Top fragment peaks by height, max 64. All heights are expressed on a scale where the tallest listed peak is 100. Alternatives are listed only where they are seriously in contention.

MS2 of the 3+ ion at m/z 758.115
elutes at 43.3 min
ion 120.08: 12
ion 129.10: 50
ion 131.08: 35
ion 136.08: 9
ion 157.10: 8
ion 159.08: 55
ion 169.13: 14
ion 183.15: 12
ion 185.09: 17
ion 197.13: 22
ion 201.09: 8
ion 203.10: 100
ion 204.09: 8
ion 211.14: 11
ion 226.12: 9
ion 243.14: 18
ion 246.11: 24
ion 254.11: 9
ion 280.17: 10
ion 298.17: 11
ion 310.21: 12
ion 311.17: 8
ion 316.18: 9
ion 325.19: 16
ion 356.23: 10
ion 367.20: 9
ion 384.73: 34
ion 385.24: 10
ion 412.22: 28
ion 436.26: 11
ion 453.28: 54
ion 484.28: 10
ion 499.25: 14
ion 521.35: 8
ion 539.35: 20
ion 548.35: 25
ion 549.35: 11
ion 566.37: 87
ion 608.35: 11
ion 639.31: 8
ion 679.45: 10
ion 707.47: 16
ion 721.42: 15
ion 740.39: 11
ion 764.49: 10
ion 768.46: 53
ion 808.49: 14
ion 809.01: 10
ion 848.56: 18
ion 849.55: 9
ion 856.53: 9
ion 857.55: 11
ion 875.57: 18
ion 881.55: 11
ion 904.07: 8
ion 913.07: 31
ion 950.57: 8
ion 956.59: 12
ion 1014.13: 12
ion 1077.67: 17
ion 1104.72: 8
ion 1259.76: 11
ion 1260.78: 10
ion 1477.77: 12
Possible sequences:
1. SASPSLNPVIKTPVIPLNKLPS (strong, 90%)
Monoisotopic mass: 2271.3202 Da
Bonds covered: 7 of 21
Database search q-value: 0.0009
Observed mass: 2271.323 Da
Fragment ions: 203.10: y2, 316.18: y3, 768.46: y7, 384.73: y7^2, 881.55: y8, 1077.67: y10, 1014.13: y19^2, 159.08: b2, 246.11: b3, 185.09: y2-H2O, 298.17: y3-H2O, 856.53: y16-H2O^2, 913.07: y17-H2O^2, 956.59: y18-H2O^2, 639.31: b7-H2O, 131.08: a2, 310.21: PVI internal, 311.17: NPV internal, 325.19: LNP internal, 356.23: LNK internal, 412.22: PSLN internal, 453.28: PLNK internal, 539.35: PVIKT internal, 566.37: PLNKL internal

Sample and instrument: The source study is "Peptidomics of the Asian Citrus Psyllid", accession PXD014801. This one is from Diaphorina citri. The study develops methods to extract endogenous peptides from the Asian citrus psyllid, the insect vector of the bacteria causing Huanglongbing, and describes its native peptidome with a focus on candidate neuropeptides. Phenol, chloroform/methanol and TCA/acetone extraction methods were compared. Enzyme field: none; sample not digested. Analysis was carried out on Orbitrap Fusion Lumos.